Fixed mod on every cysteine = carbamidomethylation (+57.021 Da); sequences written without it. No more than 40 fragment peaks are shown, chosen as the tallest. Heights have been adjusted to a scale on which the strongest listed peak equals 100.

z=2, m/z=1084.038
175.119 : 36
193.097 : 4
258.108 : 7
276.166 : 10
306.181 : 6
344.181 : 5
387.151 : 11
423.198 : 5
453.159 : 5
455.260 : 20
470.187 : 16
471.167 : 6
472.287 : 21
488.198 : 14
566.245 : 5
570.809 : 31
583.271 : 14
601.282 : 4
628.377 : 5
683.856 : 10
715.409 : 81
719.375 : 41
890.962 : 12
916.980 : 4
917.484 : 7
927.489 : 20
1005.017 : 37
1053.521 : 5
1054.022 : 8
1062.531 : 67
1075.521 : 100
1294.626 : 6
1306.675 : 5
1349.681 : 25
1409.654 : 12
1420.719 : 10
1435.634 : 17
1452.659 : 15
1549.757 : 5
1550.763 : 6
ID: [Carbamyl]-DVETLEAPEGRPDSGVPSLR
How sure: 0.99
Calculated monoisotopic mass: 2166.0553 Da; Bond coverage: 13 of 19; Source protein: Immunity-related GTPase family Q protein (IRGQ, Q8WZA9); Location: 31-50; Species: Homo sapiens; Observed mass: 2166.061 Da
Fragment annotation:
- p-NH3++, 1075.521
- y7+, 715.409
- y14++, 719.375
- y19++, 1005.017
- y1+, 175.119
- y11++, 570.809
- y13-NH3+, 1349.681
- y4+, 472.287
- y4-NH3+, 455.260
- y9+, 927.489
- b13-NH3+, 1435.634
- b4-H2O+, 470.187
- b13+, 1452.659
- b4+, 488.198
- b5-H2O+, 583.271
- y17++, 890.962
- b3+, 387.151
- y14-NH3+, 1420.719
- y13++, 683.856
- b2+, 258.108
- y15-NH3+ isotope, 1550.763
- y15-NH3+, 1549.757
- ETL internal, 344.181
- y6+, 628.377
- b5+, 601.282

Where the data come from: Sample species: Homo sapiens. The sample: clinical group: histologically normal; time: fetal; material: brain; extract: basic reversed-phase peptide fractionation; method: basic reversed-phase fractionation, LTQ Orbitrap Elite; fraction: 23. Proteolysis: trypsin. Tandem mass spectra were obtained by HCD.